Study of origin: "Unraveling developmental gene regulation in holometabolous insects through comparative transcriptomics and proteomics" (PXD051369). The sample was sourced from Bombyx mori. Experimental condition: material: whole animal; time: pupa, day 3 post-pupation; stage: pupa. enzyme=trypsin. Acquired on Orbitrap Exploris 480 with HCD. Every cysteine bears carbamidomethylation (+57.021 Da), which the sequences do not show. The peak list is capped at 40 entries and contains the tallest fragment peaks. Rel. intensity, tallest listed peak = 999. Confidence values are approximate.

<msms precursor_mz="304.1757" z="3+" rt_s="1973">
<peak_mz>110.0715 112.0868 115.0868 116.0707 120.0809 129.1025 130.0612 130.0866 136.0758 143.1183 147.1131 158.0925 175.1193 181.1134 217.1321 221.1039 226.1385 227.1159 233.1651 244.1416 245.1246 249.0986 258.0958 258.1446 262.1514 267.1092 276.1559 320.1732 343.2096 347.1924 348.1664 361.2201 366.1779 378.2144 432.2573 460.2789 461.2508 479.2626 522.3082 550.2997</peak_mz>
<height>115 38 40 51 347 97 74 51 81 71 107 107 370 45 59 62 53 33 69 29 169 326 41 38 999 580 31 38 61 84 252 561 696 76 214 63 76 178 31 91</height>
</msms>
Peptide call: EHVLAVSR
Confidence: 99%
Mods: none
Share of listed intensity explained: 77%
Cleavages seen: 6 of 7
Measured neutral mass: 909.505 Da
Residues the ladder does not order: E1-H2
Annotation:
ion	m/z
Imm-H	110.0715
Imm-R-NH3	112.0868
y1-NH3	158.0925
y1	175.1193
y3(2+)	181.1134
y2-H2O	244.1416
y2-NH3	245.1246
b2-H2O	249.0986
internal-AVS	258.1446
y2	262.1514
b2	267.1092
y3-H2O	343.2096
b3-H2O	348.1664
y3	361.2201
b3	366.1779
y4	432.2573
b4-H2O	461.2508
b4	479.2626
a5	522.3082
b5	550.2997